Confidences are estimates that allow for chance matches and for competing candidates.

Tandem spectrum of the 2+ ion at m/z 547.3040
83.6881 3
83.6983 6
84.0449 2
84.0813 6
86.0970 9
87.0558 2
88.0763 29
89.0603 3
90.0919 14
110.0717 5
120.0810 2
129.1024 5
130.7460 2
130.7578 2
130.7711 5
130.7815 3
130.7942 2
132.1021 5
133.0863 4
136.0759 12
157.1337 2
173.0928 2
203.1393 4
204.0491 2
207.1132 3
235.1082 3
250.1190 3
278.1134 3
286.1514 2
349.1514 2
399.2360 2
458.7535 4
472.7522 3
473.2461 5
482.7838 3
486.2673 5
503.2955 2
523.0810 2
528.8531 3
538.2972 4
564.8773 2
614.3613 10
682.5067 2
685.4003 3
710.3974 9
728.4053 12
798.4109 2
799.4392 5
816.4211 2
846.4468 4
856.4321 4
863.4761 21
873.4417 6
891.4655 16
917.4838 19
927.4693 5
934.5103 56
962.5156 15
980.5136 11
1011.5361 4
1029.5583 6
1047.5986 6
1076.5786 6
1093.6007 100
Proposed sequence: ERISKNYAL
Probability: 99%
Could also be: none
Chemical formula: C48H80N14O15 | Mass error: +0.6 ppm | Bond coverage: 8 of 8 | Source protein: Transformation/transcription domain-associated protein (TRRAP, Q9Y4A5) | Observed mass: 1092.593 Da | Residues whose order the peaks leave open: none
Fragment assignments: y1 at 132.10, y2 at 203.14, y8(2+) at 482.78, b2 at 286.15, b3 at 399.24, b4 at 486.27, b5 at 614.36, b6 at 728.41, b7 at 891.47, b8 at 962.52, b6-18 at 710.40, b8-18(2+) at 472.75, b8-17(2+) at 473.25, a7 at 863.48, a8 at 934.51, precursor-18(2+) at 538.30, precursor at 1093.60, internal NYA at 349.15, E-18 immonium at 84.04, K-17 immonium at 84.08, L/I immonium at 86.10, N immonium at 87.06, Y immonium at 136.08

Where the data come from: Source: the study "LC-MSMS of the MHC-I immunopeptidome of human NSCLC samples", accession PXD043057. The sample was sourced from Homo sapiens. The sample: material: lung tumor tissue; clinical group: non-small cell lung carcinoma; extract: MHC class I immunoprecipitation (W6/32), eluted peptides. Which protease was used? None; the peptides were measured undigested. Acquisition was done on orbitrap.